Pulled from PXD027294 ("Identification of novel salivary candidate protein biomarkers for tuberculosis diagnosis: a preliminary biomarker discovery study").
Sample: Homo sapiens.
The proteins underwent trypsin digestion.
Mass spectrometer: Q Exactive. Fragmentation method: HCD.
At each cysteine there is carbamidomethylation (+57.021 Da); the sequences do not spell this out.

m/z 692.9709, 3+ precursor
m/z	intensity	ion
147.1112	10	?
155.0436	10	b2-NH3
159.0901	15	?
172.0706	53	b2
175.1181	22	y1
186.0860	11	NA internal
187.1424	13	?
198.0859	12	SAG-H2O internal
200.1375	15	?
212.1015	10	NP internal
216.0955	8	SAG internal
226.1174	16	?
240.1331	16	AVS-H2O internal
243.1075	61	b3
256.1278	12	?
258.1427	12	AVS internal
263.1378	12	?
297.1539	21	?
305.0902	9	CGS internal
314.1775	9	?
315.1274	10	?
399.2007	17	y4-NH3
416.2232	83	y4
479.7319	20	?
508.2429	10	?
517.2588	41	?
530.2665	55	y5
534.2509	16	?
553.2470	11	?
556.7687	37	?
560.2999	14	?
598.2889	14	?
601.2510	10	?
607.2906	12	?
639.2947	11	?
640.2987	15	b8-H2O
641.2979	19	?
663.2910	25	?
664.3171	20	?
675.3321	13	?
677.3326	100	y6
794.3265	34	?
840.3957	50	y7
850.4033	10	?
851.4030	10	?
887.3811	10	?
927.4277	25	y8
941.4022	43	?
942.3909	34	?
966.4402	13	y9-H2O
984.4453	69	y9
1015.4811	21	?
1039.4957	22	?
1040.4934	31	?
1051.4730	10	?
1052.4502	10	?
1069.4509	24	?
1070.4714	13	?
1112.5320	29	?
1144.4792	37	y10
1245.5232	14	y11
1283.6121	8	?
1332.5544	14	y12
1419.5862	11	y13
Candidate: GNAVSAGTSSTCGSYFNPGSR
ID confidence: 0.99
Lower-ranked matches: none
Mods: only the fixed ones | Elemental formula: C84H129N27O33S | Calculated monoisotopic mass: 2075.8967 Da | Error: -2.8 ppm | Backbone bonds with an ion: 13 of 20 | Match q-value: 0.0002 | Measured neutral mass: 2075.891 Da | Termini: one end was not made by the enzyme | Order not shown by the fragments: G1-N2, V4-T8, P18-S20